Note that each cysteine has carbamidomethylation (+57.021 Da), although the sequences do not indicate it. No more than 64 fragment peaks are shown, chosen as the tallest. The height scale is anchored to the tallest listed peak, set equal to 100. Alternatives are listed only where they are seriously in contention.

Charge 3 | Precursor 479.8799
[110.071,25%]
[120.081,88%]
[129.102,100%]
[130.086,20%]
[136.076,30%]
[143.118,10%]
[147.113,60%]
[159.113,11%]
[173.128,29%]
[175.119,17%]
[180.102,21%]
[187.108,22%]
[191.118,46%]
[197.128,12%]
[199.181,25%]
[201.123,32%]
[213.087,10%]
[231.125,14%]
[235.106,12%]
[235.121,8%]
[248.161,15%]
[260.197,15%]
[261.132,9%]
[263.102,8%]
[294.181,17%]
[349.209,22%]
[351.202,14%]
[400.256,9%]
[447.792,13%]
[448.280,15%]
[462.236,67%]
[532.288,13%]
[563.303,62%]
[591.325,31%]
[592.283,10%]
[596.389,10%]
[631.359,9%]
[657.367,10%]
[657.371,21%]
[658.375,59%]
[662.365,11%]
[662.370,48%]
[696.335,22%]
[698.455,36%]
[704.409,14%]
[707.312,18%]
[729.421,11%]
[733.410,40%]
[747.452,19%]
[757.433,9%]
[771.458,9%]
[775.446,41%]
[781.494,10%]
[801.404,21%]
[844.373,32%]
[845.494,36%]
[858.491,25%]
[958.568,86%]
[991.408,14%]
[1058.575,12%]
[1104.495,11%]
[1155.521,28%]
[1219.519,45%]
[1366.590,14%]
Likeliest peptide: AFDLM(+15.99)HDGSCLR [secure]
Mods: oxidation on M5 | Chemical formula: C59H92N18O20S2 | Intensity explained: 21% | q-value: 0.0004
Peak annotations: 110.071: immonium H; 120.081: immonium F; 175.119: y(1); 191.118: a(2); 592.283: y(5); 707.312: y(6); 844.373: y(7); 991.408: y(8); 1104.495: y(9); 1155.521: y(10)-CH4SO; 1219.519: y(10); 1366.590: y(11)

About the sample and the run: Origin (species): Nicotiana benthamiana. Sample details: material: leaf nuclear fractions and isolated Cajal bodies; extract: fluorescence-activated sorted nuclei and particles, crosslink reversed; method: label-free, Orbitrap Exploris 480, top20 HCD; pooled peak list. The protein sample was treated with trypsin for digestion. Note that fragments of known charge are reported as if singly charged.